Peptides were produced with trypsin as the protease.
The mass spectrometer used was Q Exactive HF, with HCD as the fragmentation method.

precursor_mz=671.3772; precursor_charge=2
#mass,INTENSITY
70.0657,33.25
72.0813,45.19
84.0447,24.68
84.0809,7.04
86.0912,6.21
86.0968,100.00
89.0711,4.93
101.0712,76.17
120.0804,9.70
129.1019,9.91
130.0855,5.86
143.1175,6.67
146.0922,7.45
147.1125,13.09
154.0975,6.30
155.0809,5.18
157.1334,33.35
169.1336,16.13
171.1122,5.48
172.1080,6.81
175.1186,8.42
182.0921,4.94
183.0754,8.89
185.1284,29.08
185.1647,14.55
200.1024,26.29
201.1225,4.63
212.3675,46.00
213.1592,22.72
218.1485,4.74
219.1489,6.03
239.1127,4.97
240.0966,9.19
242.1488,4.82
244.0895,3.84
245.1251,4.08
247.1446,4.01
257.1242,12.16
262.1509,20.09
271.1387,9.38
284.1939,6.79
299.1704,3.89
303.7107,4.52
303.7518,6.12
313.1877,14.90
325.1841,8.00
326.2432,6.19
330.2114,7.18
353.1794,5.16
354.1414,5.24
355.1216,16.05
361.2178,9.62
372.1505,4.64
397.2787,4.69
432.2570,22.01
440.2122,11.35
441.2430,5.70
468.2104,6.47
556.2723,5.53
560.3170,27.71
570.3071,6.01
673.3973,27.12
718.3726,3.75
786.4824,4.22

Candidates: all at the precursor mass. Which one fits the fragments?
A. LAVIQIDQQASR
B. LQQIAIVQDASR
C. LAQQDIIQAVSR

Answer: C

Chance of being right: 99%
Explained peaks:
175.1186	y1
262.1509	y2
361.2178	y3
432.2570	y4
560.3170	y5
673.3973	y6
786.4824	y7
185.1284	b2
313.1877	b3
441.2430	b4
556.2723	b5
245.1251	y2-NH3
570.3071	y10-H2O++
157.1334	a2
143.1175	int(AV-CO)
171.1122	int(AV)
172.1080	int(AQ-CO)
200.1024	int(AQ)
242.1488	int(IQ)
257.1242	int(QQ)
299.1704	int(QAV)
372.1505	int(QQD)
72.0813	imm V
84.0447	imm Q-NH3
86.0968	imm L/I
101.0712	imm Q